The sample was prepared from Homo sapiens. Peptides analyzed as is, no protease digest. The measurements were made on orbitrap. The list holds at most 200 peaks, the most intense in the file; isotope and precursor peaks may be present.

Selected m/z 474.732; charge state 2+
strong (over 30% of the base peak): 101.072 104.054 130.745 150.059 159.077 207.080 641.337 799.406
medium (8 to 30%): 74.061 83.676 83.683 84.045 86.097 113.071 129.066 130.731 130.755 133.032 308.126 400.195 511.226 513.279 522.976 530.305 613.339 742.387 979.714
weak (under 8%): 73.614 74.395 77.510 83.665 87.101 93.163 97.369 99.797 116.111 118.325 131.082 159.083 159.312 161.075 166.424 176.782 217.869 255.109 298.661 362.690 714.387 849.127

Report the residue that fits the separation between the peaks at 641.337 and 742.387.
The spacing of 101.050 matches threonine (T), whose residue mass is 101.048.

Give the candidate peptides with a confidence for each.
GADRLQTGM
Estimated probability: 99%

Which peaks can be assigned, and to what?
- 74.061: imm. T
- 84.045: imm. Q-NH3
- 86.097: imm. L/I
- 87.101: imm. L/I isotope
- 101.072: a2
- 104.054: imm. M
- 129.066: b2
- 131.082: int TG-CO
- 150.059: y1
- 159.077: int TG
- 207.080: y2
- 308.126: y3
- 362.690: b7-H2O^2+
- 400.195: b4
- 513.279: b5
- 613.339: a6
- 641.337: b6
- 714.387: a7
- 742.387: b7
- 799.406: b8

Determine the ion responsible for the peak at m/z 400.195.
The peak at m/z 400.195 comes from b4, that is, the first 4 residues (GADR), charge 1+.

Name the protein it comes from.
Ribosomal protein uL16-like (RPL10L, Q96L21), residues 107 to 115; it is shared, with other genes numbering 1.

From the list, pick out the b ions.
b2, b4, b5, b6, b7 and b8.